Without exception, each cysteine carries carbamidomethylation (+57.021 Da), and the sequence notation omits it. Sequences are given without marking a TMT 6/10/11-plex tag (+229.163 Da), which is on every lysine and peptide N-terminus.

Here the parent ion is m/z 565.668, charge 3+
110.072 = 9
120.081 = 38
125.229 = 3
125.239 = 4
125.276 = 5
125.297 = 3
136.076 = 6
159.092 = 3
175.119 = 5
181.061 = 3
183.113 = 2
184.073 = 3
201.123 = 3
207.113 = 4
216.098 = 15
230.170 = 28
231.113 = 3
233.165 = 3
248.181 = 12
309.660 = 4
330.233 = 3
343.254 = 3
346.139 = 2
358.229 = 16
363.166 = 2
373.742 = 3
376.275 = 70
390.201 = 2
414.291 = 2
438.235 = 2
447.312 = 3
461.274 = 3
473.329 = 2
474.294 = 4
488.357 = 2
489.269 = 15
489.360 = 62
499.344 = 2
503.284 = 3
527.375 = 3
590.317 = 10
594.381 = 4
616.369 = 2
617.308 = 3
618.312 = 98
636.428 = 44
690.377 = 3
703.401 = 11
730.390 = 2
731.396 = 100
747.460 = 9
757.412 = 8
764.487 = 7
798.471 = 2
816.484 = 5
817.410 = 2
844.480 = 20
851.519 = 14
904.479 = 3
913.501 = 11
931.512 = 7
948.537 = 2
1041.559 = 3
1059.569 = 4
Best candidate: QMELISQFLK
Confidence: confident, 99%
Mods: only the fixed ones
Formula: C72[13C]8H133N15[15N]2O20S
Bond coverage: 9 of 9
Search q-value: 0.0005
Protein's organism: Gadus morhua
Peak labels: imm F (120.081), IS-H2O internal (183.113), IS internal (201.123), SQ internal (216.098), intact tag (230.170), a1 (330.233), b1 (358.229), SQF internal (363.166), y1 (376.275), a2 (461.274), y6-NH3(2+) (474.294), b2 (489.269), y2 (489.360), a3 (590.317), b3 (618.312), y3 (636.428), a4 (703.401), b4 (731.396), y4-NH3 (747.460), y4 (764.487), a5 (816.484), b5 (844.480), y5 (851.519), b6-H2O (913.501), b6 (931.512), b7-H2O (1041.559), b7 (1059.569)

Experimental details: Organism of origin: Gadus morhua. The sample: material: liver. The peptides result from digestion with trypsin. MS/MS on Q Exactive, fragmentation by HCD.